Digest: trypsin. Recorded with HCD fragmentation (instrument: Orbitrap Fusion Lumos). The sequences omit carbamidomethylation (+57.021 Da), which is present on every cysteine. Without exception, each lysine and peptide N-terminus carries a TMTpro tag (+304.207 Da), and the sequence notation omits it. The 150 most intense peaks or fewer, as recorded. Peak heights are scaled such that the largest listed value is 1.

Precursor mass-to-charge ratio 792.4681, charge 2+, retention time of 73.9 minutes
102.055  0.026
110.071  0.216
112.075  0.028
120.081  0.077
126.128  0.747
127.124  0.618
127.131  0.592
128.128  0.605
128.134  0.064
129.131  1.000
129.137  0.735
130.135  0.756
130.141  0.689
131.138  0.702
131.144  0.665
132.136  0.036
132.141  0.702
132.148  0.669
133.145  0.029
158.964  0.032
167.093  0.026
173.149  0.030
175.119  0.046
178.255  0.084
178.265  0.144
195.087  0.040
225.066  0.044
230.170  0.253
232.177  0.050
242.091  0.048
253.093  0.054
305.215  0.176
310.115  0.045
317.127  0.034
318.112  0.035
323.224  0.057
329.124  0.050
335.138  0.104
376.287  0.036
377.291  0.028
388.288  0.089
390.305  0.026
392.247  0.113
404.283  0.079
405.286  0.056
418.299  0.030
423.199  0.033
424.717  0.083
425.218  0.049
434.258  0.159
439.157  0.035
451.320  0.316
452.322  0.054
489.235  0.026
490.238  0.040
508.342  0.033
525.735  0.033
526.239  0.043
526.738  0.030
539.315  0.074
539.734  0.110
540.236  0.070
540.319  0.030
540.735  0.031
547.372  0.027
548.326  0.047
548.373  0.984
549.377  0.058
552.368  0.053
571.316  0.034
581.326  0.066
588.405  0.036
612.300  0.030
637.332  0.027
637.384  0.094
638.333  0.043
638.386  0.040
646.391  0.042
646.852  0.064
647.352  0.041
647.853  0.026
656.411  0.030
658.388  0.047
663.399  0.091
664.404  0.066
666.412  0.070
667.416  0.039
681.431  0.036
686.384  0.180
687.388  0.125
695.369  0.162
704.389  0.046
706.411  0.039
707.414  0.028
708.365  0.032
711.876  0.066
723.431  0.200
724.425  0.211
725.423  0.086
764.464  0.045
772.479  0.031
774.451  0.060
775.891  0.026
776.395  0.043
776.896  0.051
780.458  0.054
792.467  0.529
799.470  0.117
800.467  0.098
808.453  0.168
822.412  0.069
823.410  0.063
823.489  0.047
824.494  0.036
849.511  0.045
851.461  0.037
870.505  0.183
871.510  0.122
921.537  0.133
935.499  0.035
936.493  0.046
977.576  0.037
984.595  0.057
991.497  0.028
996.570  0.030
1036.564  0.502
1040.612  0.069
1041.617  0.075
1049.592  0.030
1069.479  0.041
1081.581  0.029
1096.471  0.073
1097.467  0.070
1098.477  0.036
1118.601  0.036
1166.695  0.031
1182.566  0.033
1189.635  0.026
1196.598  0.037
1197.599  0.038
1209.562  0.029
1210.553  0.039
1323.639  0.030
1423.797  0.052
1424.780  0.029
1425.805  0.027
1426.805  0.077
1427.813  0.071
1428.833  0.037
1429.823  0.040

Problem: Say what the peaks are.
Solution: y1+ +K 451.320; y2+ +P 548.373; y3+ +D 663.399; b1+ +E 434.258; b2+ +F 581.326; b3+ +N 695.369; b4+ +L 808.453; b5+ +L 921.537; b6+ +D 1036.564; a4+ 780.458; parent++ 792.467; E immonium 102.055; F immonium 120.081; tag ion 305.215; reporter 126.128; reporter 127.124; reporter 127.131; reporter 128.128; reporter 128.134; reporter 129.131; reporter 129.137; reporter 130.135; reporter 130.141; reporter 131.138; reporter 131.144; reporter 132.136; reporter 132.141; reporter 132.148; reporter 133.145; y1+ 13C 452.322; y2+ 13C 549.377; y3+ 13C 664.404

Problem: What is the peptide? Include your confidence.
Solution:
#1 EFNLLDPK | 90%
#2 EFNLIDPK | 10%
Probably mixed in: SFFIALGHDEEVSGEK (3+), giving b2+ 539.315; y3+ 637.384; b3+ 686.384; b4+ 799.470; y5+ 823.489; b5+ 870.505; b7+ 1040.612; y8+ 1196.598